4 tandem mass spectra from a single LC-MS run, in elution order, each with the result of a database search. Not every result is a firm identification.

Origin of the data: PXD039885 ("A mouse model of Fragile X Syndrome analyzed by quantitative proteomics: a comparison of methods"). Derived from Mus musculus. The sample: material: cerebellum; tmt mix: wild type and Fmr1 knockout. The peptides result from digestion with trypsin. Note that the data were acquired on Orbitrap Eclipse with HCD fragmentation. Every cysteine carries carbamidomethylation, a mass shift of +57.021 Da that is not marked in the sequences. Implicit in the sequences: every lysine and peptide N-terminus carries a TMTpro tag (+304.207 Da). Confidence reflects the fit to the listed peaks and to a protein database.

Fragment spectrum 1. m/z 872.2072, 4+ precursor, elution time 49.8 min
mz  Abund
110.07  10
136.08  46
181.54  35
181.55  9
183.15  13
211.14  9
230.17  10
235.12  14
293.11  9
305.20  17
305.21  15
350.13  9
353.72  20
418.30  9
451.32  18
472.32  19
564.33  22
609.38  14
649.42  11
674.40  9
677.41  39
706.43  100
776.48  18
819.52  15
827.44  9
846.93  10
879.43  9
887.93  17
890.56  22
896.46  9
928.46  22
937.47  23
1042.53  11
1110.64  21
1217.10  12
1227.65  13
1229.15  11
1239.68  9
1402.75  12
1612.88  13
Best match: TTGIVM[Oxidation]DSGD[Dehydrated]GVTHTVPIYEGYALPHAILR
Estimated confidence: 0.20
Alternative assignments: TTGIVM[Oxidation]D[Dehydrated]SGDGVTHTVPIYEGYALPHAILR (0.20)
Same sequence; the site is what is uncertain.
Observed mass: 3484.800 Da
Matched peaks (top candidate): imm(H) (110.07) | imm(Y) (136.08) | int(PI-CO) (183.15) | int(PI) (211.14) | int(PH) (235.12) | int(YE) (293.11) | y5 2+ (305.20) | tag ion (305.21) | int(YEG) (350.13) | y6 2+ (353.72) | y4 (472.32) | b3 (564.33) | y5 (609.38) | a4 (649.42) | b4 (677.41) | y6 (706.43) | b5 (776.48) | y7 (819.52) | b15 2+ (887.93) | y8 (890.56) | b16-H2O 2+ (928.46) | b16 2+ (937.47) | b18 2+ (1042.53) | y10 (1110.64) | b21 2+ (1217.10) | y11 (1239.68) | y12 (1402.75) | y14 (1612.88)

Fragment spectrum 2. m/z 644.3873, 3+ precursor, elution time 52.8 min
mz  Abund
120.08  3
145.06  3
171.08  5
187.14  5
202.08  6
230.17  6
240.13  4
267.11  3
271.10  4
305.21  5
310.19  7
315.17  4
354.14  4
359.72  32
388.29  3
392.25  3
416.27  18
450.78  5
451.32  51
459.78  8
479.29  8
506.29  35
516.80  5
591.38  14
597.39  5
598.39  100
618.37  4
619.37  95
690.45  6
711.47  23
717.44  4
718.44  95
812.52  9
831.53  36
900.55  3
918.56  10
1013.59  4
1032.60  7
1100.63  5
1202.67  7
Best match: SNIVLSGGSTLFK
Estimated confidence: 0.99
Elemental formula: C75[13C]14H149N17[15N]4O25 | Bonds covered: 11 of 12 | Observed mass: 1930.140 Da | Order not fixed by the main ion series: none
Matched peaks: imm(F) (120.08) | int(SG) (145.06) | int(SGG) (202.08) | tag ion (305.21) | int(LSGG) (315.17) | b1 (392.25) | y1 (451.32) | b2 (506.29) | a3 (591.38) | y2 (598.39) | b3 (619.37) | a4 (690.45) | y3 (711.47) | b4 (718.44) | y4 (812.52) | b5 (831.53) | b6-H2O (900.55) | b6 (918.56) | y7 (1013.59) | b8 (1032.60) | y8 (1100.63) | b10-H2O (1202.67)

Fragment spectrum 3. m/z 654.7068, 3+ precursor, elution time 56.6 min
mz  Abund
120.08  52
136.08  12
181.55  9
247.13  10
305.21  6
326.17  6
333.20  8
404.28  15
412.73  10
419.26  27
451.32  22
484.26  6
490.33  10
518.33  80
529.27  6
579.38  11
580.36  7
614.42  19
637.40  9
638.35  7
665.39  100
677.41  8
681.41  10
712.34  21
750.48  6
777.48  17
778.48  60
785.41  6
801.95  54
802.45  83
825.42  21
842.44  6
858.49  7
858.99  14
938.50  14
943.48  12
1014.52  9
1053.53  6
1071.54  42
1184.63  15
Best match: NVFIIGATNRPDIID
Estimated confidence: 0.99
Elemental formula: C82[13C]7H145N21[15N]2O26 | Bonds covered: 10 of 14 | Source protein: Transitional endoplasmic reticulum ATPase (Vcp, Q01853) | Protein's organism: Mus musculus | Observed mass: 1961.099 Da | Order not fixed by the main ion series: N9-D12, I14-D15
Matched peaks: imm(F) (120.08) | y2 (247.13) | tag ion (305.21) | int(PDI) (326.17) | b1 (419.26) | a2 (490.33) | b2 (518.33) | a3 (637.40) | b3 (665.39) | a4 (750.48) | b4 (778.48) | b12 2+ (801.95) | b12 2+ M+1 (802.45) | y7 (842.44) | b13 2+ (858.49) | b13 2+ M+1 (858.99) | y8 (943.48) | y9 (1014.52) | y10-H2O (1053.53) | y10 (1071.54) | y11 (1184.63)

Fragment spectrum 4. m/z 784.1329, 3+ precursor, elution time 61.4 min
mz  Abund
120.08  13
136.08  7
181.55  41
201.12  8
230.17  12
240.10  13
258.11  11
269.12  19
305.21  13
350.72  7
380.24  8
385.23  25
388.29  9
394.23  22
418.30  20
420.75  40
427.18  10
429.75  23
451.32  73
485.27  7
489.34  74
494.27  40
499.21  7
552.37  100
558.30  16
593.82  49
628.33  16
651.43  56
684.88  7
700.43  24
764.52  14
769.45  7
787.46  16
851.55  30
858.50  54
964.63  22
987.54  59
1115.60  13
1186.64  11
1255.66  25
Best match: LAPNSAEQASILSLVTK
Estimated confidence: 0.99
Elemental formula: C92[13C]14H182N22[15N]4O32 | Bonds covered: 14 of 16 | Source protein: Interleukin enhancer-binding factor 2 (Ilf2, Q9CXY6) | Protein's organism: Mus musculus | Observed mass: 2349.377 Da | Order not fixed by the main ion series: P3-N4, S10-I11
Matched peaks: int(SI) (201.12) | int(EQ-H2O) (240.10) | int(EQ) (258.11) | tag ion (305.21) | b1 (418.30) | y1 (451.32) | b2 (489.34) | int(PNSAE) (499.21) | y2 (552.37) | y3 (651.43) | b4 (700.43) | y4 (764.52) | b5-H2O (769.45) | b5 (787.46) | y5 (851.55) | b6 (858.50) | y6 (964.63) | b7 (987.54) | b8 (1115.60) | b9 (1186.64) | b10-H2O (1255.66)